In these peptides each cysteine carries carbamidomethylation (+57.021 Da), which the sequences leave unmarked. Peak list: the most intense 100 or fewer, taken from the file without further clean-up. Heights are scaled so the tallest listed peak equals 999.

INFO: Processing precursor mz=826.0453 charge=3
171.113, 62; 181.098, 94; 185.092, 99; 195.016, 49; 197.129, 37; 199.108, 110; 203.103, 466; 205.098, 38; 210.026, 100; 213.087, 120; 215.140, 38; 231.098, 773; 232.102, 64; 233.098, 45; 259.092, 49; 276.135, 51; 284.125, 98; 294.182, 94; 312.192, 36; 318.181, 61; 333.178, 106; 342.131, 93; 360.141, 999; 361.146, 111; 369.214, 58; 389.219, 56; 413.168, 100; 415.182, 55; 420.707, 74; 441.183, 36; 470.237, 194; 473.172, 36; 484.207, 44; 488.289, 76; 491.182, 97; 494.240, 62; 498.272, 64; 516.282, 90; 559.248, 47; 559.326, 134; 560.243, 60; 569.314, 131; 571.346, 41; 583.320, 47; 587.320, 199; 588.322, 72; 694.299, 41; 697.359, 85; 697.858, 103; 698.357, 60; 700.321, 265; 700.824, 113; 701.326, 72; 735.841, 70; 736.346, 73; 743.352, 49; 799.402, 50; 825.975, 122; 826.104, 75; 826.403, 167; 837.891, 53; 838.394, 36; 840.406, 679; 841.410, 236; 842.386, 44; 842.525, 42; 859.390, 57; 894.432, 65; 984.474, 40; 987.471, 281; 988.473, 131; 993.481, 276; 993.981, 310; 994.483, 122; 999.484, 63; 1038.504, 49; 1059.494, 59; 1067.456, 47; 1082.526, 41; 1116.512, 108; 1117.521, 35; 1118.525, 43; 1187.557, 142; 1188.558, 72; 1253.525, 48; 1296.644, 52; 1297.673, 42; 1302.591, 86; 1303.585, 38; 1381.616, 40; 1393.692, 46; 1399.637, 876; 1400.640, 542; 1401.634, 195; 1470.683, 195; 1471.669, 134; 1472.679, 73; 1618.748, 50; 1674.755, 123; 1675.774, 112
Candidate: TEEMPTLGFAPDAEFPCIHGEK
Est. probability: 99%
Modified residues: only the fixed ones; Monoisotopic mass: 2475.1086 Da; Error: +2.2 ppm; Share of listed intensity explained: 80%; Backbone bonds with an ion: 17 of 21; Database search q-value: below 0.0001; Protein: Putative dipeptidase SAV1751 (SAV1751, Q7A2R1); Location: 162-183; Organism: Staphylococcus aureus; Order taken from the database: T1-E2, P5-T6, G20-K22
Identified fragments: 333.178 y3, 470.237 y4, 583.320 y5, 743.352 y6, 840.406 y7, 420.707 y7 2+, 987.471 y8, 494.240 y8 2+, 1116.512 y9, 1187.557 y10, 1302.591 y11, 1399.637 y12, 700.321 y12 2+, 1470.683 y13, 735.841 y13 2+, 1674.755 y15, 837.891 y15 2+, 894.432 y16 2+, 993.481 y18 2+, 231.098 b2, 360.141 b3, 491.182 b4, 859.390 b8, 1381.616 y12-H2O, 984.474 y18-H2O 2+, 213.087 b2-H2O, 342.131 b3-H2O, 473.172 b4-H2O, 1059.494 b10-H2O, 203.103 a2, 171.113 internal LG, 181.098 internal PT-H2O, 197.129 internal TL-H2O, 199.108 internal PT, 205.098 internal GF, 215.140 internal TL, 259.092 internal EE, 276.135 internal GFA, 284.125 internal APD, 294.182 internal PTL-H2O, 312.192 internal PTL, 318.181 internal LGF, 369.214 internal PTLG, 389.219 internal LGFA, 413.168 internal PDAE, 516.282 internal PTLGF, 587.320 internal PTLGFA, 694.299 internal PCIHGE, 232.102 b2 M+1, 361.146 b3 M+1, 588.322 internal PTLGFA M+1, 700.824 y12 2+ M+1, 701.326 y12 2+ M+2, 736.346 y13 2+ M+1, 838.394 y15 2+ M+1, 841.410 y7 M+1, 988.473 y8 M+1, 993.981 y18 2+ M+1, 994.483 y18 2+ M+2, 1117.521 y9 M+1, 1118.525 y9 M+2, 1188.558 y10 M+1, 1303.585 y11 M+1, 1400.640 y12 M+1, 1401.634 y12 M+2

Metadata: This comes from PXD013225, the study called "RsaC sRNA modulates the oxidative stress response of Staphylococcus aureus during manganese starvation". The sample is from Staphylococcus aureus. Sample details: material: cytoplasmic proteins; method: label-free nanoLC-MS/MS. The protease used was trypsin.